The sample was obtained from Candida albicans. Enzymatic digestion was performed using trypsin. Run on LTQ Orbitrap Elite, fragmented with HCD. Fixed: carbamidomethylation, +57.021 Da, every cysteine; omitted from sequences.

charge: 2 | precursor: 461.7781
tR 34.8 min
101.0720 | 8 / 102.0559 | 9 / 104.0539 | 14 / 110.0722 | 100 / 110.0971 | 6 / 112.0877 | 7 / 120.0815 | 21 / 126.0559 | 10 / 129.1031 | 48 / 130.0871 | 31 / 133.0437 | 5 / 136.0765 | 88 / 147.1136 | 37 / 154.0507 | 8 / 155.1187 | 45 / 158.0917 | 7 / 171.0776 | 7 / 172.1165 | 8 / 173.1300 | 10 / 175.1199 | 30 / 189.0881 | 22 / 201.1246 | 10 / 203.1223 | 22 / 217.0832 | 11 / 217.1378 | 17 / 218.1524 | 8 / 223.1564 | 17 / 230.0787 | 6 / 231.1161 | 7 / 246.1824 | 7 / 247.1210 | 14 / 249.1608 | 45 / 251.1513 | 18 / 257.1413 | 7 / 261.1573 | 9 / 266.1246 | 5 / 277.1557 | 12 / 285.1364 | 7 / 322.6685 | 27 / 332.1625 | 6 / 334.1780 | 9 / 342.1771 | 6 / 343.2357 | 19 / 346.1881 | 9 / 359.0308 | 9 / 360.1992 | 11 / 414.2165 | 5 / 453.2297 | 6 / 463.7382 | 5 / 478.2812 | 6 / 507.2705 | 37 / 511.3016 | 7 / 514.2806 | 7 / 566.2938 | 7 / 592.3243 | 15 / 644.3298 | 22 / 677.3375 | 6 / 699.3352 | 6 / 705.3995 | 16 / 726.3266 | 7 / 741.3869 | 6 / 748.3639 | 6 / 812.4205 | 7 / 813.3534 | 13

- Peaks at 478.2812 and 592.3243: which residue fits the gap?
  The difference is 114.0431, which corresponds to asparagine (N), residue mass 114.0429.

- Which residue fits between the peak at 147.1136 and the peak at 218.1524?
  Observed 71.0388, residue mass 71.0371, matched to alanine (A).

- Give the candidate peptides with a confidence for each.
  HLLNNIAK
Est. probability: 0.98

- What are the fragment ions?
  147.1136: y1
218.1524: y2
251.1513: b2
478.2812: b4
592.3243: b5
705.3995: b6
129.1031: y1-H2O
130.0871: y1-NH3
201.1246: y2-NH3
223.1564: a2
342.1771: internal LNN
110.0722: H immonium

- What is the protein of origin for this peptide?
  Transmembrane protein 135 N-terminal domain-containing protein (CAALFM_C106920CA, A0A1D8PDY5), residues 21 to 28.

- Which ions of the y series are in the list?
  y1 and y2.